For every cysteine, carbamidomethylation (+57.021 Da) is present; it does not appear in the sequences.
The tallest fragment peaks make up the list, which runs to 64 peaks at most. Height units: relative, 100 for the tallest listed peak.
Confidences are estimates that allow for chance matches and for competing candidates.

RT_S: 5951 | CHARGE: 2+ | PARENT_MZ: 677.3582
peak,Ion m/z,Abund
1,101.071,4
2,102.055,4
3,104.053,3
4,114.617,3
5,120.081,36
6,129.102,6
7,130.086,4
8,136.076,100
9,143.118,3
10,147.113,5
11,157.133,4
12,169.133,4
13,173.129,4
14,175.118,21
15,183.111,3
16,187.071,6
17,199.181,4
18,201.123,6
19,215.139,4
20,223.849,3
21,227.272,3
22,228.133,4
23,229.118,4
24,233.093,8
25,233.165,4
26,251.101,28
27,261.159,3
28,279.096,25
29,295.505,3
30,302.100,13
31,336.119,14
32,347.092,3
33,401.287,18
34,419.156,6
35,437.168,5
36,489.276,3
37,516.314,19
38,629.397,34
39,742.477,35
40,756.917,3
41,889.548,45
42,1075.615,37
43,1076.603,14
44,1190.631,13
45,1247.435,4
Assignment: YDGEFLLDIIR (99%)
Modified residues: none
Formula: C63H96N14O19
Theoretical neutral mass: 1352.6976 Da
Explained intensity: 81%
Bond coverage: 9 of 10
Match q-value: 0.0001
Residues the ladder does not order: none
Fragment matches:
E immonium: 102.055
F immonium: 120.081
Y immonium: 136.076
y1: 175.118
internal GE: 187.071
internal LD-CO: 201.123
internal LD: 229.118
internal FL-CO: 233.165
a2: 251.101
internal FL: 261.159
b2: 279.096
internal DGE: 302.100
b3: 336.119
y3: 401.287
y4: 516.314
y5: 629.397
y6: 742.477
y7: 889.548
y9: 1075.615
y10: 1190.631

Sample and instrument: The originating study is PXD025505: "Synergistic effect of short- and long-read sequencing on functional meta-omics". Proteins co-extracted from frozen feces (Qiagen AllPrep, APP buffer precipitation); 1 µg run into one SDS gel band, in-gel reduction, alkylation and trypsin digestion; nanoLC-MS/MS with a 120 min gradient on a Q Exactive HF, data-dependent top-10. Sample conditions: organism: human gut metagenome; material: feces; clinical group: healthy; extract: protein fraction from sequential DNA/RNA/protein extraction, in-gel tryptic digest. Digest: trypsin. The mass spectrometer was Q Exactive HF.